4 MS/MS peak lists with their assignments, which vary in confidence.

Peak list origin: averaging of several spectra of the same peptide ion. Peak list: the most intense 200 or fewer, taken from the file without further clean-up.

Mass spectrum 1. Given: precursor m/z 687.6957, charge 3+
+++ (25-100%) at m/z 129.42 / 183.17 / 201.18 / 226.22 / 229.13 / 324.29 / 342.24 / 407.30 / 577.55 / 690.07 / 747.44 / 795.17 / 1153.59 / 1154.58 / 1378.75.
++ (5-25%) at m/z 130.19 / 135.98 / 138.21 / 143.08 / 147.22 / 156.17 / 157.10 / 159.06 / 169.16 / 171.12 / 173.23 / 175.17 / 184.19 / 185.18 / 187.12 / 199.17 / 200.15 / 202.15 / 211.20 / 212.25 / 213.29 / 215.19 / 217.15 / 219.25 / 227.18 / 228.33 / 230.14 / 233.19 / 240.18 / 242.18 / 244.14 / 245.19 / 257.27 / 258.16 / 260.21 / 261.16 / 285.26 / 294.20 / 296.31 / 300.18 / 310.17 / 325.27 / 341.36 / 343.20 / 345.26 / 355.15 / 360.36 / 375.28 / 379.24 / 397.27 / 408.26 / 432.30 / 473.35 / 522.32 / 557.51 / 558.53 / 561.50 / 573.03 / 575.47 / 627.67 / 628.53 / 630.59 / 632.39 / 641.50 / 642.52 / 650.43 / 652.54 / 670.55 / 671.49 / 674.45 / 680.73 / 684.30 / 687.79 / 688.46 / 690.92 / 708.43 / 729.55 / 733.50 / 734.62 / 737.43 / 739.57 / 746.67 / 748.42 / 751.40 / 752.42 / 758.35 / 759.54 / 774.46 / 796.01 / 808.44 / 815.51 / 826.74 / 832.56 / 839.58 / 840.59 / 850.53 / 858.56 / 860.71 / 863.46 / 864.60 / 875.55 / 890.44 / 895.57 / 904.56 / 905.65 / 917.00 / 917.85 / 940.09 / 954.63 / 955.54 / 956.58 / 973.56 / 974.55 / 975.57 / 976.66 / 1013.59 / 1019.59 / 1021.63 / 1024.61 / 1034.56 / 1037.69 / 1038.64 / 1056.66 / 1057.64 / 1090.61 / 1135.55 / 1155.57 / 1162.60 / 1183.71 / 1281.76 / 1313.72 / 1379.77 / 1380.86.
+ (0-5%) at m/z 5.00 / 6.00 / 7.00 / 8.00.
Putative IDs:
* EVLMPIPKPTGFTGADPYK [99%]
Matched peaks: 135.98 imm Y | 147.22 y1 | 201.18 a2 | 211.20 b2-H2O | 229.13 b2 | 310.17 y2 | 324.29 b3-H2O | 342.24 b3 | 407.30 y3 | 408.26 y3 13C | 473.35 b4 | 522.32 y4 | 577.55 y11^2 | 641.50 y12^2 | 650.43 y6 | 690.07 y13^2 | 746.67 y14^2 | 751.40 y7 | 795.17 y15^2 | 860.71 y16^2 | 917.00 y17^2 | 955.54 y9 | 956.58 y9 13C | 1056.66 y10 | 1153.59 y11 | 1154.58 y11 13C | 1281.76 y12 | 1378.75 y13 | 1379.77 y13 13C

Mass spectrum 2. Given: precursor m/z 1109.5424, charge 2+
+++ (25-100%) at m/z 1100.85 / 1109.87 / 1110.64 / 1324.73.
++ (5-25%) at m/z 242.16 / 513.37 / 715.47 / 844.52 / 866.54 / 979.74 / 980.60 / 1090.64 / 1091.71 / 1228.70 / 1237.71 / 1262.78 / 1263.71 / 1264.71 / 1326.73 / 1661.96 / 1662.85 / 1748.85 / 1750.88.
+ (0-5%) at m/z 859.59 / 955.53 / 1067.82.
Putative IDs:
* ELQVSAEHSFVFEDSPAGIR [90%]
Matched peaks: 513.37 y5 | 715.47 y7 | 844.52 y8 | 866.54 a8 | 979.74 y18-H2O^2 | 1090.64 y10 | 1100.85 prec-H2O^2 | 1237.71 y11 | 1324.73 y12 | 1661.96 y15 | 1662.85 y15 13C | 1748.85 y16

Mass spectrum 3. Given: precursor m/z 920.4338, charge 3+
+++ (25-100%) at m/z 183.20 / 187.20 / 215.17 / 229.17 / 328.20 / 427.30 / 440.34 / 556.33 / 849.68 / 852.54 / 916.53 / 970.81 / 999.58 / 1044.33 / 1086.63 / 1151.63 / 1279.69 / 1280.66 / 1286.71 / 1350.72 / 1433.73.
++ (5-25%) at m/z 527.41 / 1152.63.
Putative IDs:
* DIEESVFELSLFAESFSEM(ox)LQHR [90%]
Matched peaks: 229.17 b2 | 440.34 y3 | 556.33 b5-H2O | 849.68 y14^2 | 916.53 y7 | 970.81 y16^2 | 1044.33 y17^2 | 1151.63 b20-H2O^2 | 1279.69 y10 | 1280.66 y10 13C | 1350.72 y11

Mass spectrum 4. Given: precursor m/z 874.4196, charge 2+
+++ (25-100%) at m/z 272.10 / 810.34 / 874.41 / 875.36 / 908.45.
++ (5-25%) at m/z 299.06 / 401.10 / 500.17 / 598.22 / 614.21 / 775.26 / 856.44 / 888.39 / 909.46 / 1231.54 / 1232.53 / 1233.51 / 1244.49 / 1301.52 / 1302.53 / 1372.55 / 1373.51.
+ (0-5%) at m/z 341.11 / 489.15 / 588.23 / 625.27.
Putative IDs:
* DNSTVC(cam)YPVVETVHK [60%]
Matched peaks: 299.06 b3-H2O | 401.10 b4-NH3 | 489.15 a5 | 500.17 b5-NH3 | 908.45 y8 | 909.46 y8 13C | 1231.54 y10 | 1232.53 y10 13C

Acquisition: Species: Zea mays. MS2 fragmentation method: HCD. Low-resolution MS/MS; allow 0.5 m/z on fragment masses.